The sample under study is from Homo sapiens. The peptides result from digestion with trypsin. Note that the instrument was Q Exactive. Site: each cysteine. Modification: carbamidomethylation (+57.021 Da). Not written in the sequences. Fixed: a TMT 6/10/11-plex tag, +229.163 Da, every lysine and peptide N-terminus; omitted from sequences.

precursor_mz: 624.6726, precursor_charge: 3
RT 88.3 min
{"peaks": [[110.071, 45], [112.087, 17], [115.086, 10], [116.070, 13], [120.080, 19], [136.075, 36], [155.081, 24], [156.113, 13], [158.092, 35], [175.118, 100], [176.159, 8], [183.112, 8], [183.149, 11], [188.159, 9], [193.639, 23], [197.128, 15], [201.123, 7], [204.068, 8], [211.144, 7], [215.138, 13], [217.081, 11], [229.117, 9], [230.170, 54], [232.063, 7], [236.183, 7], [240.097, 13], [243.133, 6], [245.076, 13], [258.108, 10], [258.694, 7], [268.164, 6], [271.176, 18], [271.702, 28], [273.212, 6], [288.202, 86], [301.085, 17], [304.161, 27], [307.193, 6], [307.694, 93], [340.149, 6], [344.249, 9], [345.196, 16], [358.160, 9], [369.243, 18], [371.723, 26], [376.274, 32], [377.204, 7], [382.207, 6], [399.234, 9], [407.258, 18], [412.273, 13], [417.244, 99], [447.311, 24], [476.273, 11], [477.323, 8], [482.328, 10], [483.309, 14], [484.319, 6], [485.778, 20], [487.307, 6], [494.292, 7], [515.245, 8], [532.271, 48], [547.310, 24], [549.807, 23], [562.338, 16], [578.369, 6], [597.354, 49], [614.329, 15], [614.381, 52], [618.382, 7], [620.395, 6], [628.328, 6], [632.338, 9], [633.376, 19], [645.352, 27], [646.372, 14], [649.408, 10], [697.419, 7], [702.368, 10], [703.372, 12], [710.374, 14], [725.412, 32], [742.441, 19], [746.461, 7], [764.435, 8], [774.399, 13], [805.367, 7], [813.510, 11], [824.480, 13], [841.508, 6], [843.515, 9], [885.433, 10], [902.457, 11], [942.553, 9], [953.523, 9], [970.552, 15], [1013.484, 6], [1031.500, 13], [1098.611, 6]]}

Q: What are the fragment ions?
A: y1 at 175.118; y2 at 288.202; y3 at 417.244; y4 at 532.271; y5 at 645.352; y6 at 774.399; y7 at 902.457; y8 at 1031.500; b1^2 at 193.639; b3 at 614.381; b3^2 at 307.694; b4 at 742.441; b4^2 at 371.723; b5 at 841.508; b6 at 970.552; b6^2 at 485.778; b7 at 1098.611; b7^2 at 549.807; b8^2 at 614.329; y1-17 at 158.092; y2-17 at 271.176; y3-18 at 399.234; y4-17 at 515.245; y5-17 at 628.328; y7-17 at 885.433; y8-18 at 1013.484; b2-17 at 482.328; b3-17 at 597.354; b4-17 at 725.412; b5-17 at 824.480; b6-17 at 953.523; a5 at 813.510; a6 at 942.553; LD-28 internal at 201.123; EL-28 internal at 215.138; N(deam)E-28 internal at 217.081; LD internal at 229.117; EQ-18 internal at 240.097; EL internal at 243.133; N(deam)E internal at 245.076; EQ internal at 258.108; ELN(deam)-18 internal at 340.149; ELN(deam) internal at 358.160; immonium R-17 at 112.087; cleaved tag at 230.170

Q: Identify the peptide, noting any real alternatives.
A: RLDQVEQELN(deam)ELR
Reliability: 0.99
Next best: none found

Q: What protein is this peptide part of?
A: Structural maintenance of chromosomes protein 3 (SMC3, Q9UQE7), residues 839 to 851.

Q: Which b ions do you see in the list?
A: b1, b3, b4, b5, b6, b7 and b8.